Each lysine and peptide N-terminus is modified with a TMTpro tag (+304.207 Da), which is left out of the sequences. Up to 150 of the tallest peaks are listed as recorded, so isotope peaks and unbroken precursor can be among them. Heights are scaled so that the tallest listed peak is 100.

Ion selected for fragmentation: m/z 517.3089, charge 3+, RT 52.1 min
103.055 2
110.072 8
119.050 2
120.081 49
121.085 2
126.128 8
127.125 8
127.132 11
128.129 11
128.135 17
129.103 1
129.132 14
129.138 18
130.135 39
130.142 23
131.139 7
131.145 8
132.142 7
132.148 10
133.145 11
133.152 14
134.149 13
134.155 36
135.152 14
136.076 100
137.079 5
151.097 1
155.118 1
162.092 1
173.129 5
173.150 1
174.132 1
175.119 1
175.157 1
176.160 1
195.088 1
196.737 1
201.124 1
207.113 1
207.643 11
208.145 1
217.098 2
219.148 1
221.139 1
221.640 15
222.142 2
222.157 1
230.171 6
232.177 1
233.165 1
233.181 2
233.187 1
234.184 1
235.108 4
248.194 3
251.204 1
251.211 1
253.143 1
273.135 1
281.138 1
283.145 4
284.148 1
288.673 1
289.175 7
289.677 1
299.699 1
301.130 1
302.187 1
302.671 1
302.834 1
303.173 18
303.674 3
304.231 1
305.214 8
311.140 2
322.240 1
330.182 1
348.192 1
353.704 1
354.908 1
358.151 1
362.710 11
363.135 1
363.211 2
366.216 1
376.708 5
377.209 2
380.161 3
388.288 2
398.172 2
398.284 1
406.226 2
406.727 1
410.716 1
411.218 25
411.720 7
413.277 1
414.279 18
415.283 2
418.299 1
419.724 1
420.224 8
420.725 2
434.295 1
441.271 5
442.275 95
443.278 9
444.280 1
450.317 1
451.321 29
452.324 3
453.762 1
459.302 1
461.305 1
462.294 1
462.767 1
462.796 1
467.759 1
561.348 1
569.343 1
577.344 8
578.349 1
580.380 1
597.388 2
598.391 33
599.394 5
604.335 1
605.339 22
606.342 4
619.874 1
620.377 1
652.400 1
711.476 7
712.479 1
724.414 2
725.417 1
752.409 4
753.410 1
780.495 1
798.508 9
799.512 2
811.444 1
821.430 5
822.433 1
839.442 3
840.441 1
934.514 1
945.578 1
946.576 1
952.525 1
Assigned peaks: 110.072 is H immonium, 120.081 is F immonium, 121.085 is F immonium iso1, 126.128 is reporter ion, 127.125 is reporter ion, 127.132 is reporter ion, 128.129 is reporter ion, 128.135 is reporter ion, 129.132 is reporter ion, 129.138 is reporter ion, 130.135 is reporter ion, 130.142 is reporter ion, 131.139 is reporter ion, 131.145 is reporter ion, 132.142 is reporter ion, 132.148 is reporter ion, 133.145 is reporter ion, 133.152 is reporter ion, 134.149 is reporter ion, 134.155 is reporter ion, 135.152 is reporter ion, 136.076 is Y immonium, 137.079 is Y immonium iso1, 173.129 is int(SL-CO), 174.132 is int(SL-CO) iso1, 201.124 is int(SL), 207.113 is int(FS-CO), 217.098 is int(FS-H2O), 221.640 is b1++, 222.142 is b1++ iso1, 235.108 is int(FS), 283.145 is int(YF-CO), 284.148 is int(YF-CO) iso1, 299.699 is y2++, 303.173 is b2++, 303.674 is b2++ iso1, 305.214 is intact tag, 311.140 is int(YF), 330.182 is int(FSL-H2O), 348.192 is int(FSL), 376.708 is b3++, 377.209 is b3++ iso1, 380.161 is int(YFS-H2O), 398.172 is int(YFS), 411.218 is b4-H2O++, 411.720 is b4-H2O++ iso1, 414.279 is a1+, 415.283 is a1+ iso1, 420.224 is b4++, 420.725 is b4++ iso1, 434.295 is y1-NH3+, 442.275 is b1+, 443.278 is b1+ iso1, 444.280 is b1+ iso2, 451.321 is y1+, 452.324 is y1+ iso1, 467.759 is b5-H2O++, 577.344 is a2+, 578.349 is a2+ iso1, 580.380 is y2-H2O+, 598.391 is y2+, 599.394 is y2+ iso1, 605.339 is b2+, 606.342 is b2+ iso1, 711.476 is y3+, 712.479 is y3+ iso1, 724.414 is a3+, 725.417 is a3+ iso1, 752.409 is b3+, 753.410 is b3+ iso1, 780.495 is y4-H2O+, 798.508 is y4+, 799.512 is y4+ iso1, 811.444 is a4+, 821.430 is b4-H2O+, 822.433 is b4-H2O+ iso1, 839.442 is b4+, 840.441 is b4+ iso1, 934.514 is b5-H2O+, 945.578 is y5+, 946.576 is y5+ iso1, 952.525 is b5+
Peptide matches:
#1 HYFSLFK (prob. 99%)
PTMs: only the fixed ones
Calculated mass: 1548.8950 Da
Mass error: +6.4 ppm
Intensity explained: 90%
Cleavages seen: 6 of 6
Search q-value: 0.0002
Order not fixed by the main ion series: none

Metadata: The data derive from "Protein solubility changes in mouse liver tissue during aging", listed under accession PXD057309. The sample was obtained from Mus musculus. The sample: run type: fraction series; material: liver; fraction: 22. Digestion was done with trypsin. Spectra were recorded on Orbitrap Exploris 480 using HCD fragmentation.